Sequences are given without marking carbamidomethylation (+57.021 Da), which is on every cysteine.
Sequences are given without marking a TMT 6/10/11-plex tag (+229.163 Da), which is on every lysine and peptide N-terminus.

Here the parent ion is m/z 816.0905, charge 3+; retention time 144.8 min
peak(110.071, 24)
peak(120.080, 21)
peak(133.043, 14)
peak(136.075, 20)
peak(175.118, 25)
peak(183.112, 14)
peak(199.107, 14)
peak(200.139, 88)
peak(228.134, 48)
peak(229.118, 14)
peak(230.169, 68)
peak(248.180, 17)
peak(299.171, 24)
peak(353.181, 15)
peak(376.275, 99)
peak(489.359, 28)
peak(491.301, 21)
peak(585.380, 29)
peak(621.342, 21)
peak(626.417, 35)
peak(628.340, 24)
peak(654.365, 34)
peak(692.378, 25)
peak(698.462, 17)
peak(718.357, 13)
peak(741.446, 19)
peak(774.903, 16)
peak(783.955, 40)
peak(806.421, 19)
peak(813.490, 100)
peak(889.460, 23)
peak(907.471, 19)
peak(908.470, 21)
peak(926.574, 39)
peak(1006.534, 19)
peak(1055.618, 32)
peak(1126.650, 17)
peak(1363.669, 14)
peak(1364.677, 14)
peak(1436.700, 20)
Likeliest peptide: ILEIDIEATQNCYYDK
Certainty: high
Error: -0.3 ppm; Bonds covered: 9 of 15; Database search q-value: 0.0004; Protein: Cubilin (CUBN, A0ABI7YTC7); Species: Felis catus; Precursor neutral mass: 2445.250 Da; Order not shown by the fragments: I1-E3, T9-Y13
Explained peaks:
813.490	b5
376.275	y1
230.169	tag ion
926.574	b6
654.365	y3
1055.618	b7
585.380	b3
491.301	y2
136.075	Y immonium
1126.650	b8
698.462	b4
133.043	C(cam) immonium

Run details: The biological source of the sample is Felis catus. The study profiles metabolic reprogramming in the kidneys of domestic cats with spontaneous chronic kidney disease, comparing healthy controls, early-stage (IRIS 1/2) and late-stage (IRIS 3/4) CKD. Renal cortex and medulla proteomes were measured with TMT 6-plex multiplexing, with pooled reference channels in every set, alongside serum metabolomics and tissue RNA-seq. The sample: material: kidney cortex. Enzyme: trypsin. The measurements were made on Orbitrap Fusion Lumos.